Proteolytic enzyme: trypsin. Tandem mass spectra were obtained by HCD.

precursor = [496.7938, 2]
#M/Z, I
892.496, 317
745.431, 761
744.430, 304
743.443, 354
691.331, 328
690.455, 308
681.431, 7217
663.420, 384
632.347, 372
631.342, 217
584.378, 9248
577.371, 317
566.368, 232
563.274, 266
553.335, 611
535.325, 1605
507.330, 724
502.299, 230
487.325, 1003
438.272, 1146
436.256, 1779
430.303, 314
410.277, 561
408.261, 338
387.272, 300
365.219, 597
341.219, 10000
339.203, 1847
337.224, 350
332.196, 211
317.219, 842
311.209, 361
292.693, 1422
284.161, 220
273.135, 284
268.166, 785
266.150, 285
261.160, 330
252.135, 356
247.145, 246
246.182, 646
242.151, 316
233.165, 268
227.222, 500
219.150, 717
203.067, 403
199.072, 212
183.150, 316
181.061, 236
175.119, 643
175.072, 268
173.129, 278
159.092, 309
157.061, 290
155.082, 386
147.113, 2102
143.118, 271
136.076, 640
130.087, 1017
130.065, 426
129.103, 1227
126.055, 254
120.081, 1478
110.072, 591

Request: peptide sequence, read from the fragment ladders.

The precursor's neutral mass is 991.573 Da, given m/z 496.7938 and charge 2+.

y ladder (C-terminus first), start = water + proton (19.018):
y1 147.113: +128.095 = K
y2 246.182: +99.069 = V
y3 317.219: +71.037 = A
y4 430.303: +113.084 = L/I
y5 487.325: +57.022 = G
y6 584.378: +97.053 = P
y7 681.431: +97.053 = P
Last y -> MH+ (whole peptide): 311.15 = a gap, not read here

Reading, N- to C-terminus: {311.15}PPGLAVK (unresolved stretches are given as masses). L is written for L/I.

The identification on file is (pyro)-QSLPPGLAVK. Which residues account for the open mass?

Gap 311.15 -> (pyro)-QSL (311.148)
The whole peptide comes to 991.570 Da, against 991.573 measured.

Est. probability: 99%
Matched peaks: 129.103 = y1-H2O, 130.087 = y1-NH3, 147.113 = y1, 155.082 = PG internal, 181.061 = b2-H2O, 199.072 = b2, 242.151 = GLA internal, 246.182 = y2, 252.135 = PPG internal, 268.166 = PGL internal, 284.161 = a3, 292.693 = y6++, 317.219 = y3, 339.203 = PGLA internal, 341.219 = y7++, 365.219 = LPPG internal, 430.303 = y4, 436.256 = PPGLA internal, 438.272 = PGLAV internal, 487.325 = y5, 535.325 = PPGLAV internal, 584.378 = y6, 681.431 = y7